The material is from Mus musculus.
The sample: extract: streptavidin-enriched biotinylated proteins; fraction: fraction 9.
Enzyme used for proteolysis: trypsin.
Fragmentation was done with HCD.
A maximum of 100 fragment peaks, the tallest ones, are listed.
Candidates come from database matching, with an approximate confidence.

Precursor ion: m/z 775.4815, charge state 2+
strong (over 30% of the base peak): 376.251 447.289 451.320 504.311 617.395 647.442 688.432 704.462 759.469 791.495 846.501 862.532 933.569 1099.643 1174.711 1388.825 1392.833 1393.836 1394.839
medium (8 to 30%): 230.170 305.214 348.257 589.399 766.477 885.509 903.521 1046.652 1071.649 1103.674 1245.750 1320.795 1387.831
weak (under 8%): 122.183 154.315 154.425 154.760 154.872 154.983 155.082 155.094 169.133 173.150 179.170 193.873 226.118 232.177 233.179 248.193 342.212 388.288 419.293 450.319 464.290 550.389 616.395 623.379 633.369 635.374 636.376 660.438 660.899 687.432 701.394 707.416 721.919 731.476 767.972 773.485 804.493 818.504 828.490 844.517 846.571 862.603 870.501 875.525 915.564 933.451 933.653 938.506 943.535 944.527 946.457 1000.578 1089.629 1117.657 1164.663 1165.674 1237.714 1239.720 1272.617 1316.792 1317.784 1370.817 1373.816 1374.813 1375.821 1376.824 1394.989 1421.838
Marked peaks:
y1: 451.320
y2: 550.389
y3: 647.442
y4: 704.462
y5: 791.495
y6: 862.532
y7: 933.569
y8: 1046.652
y9: 1103.674
y10: 1174.711
b1: 376.251
b2: 447.289
b3: 504.311
b4: 617.395
b5: 688.432
b6: 759.469
b7: 846.501
b8: 903.521
b9: 1000.578
b10: 1099.643
y4-NH3: 687.432
y5-H2O: 773.485
y6-H2O: 844.517
y7-H2O: 915.564
b7-H2O: 828.490
b8-H2O: 885.509
a1: 348.257
a2: 419.293
a4: 589.399
a5: 660.438
a6: 731.476
a7: 818.504
a8: 875.525
a10: 1071.649
parent-H2O 2+: 766.477
int. GP: 155.082
whole tag: 305.214
Likeliest peptide: (tmtpro)-AAGIAASGPVK(tmtpro), near certain, 99%
PTMs: a TMTpro tag on the N-terminus and a TMTpro tag on K11 | Molecular formula: C57[13C]14H122N14[15N]4O19 | Monoisotopic mass: 1548.9485 Da | Precursor mass error: -0.0 ppm | Intensity explained: 65% | Backbone bonds with an ion: 10 of 10 | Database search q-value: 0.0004 | Organism: Mus musculus | Precursor neutral mass: 1548.948 Da | Peptide ends: one end was not made by the enzyme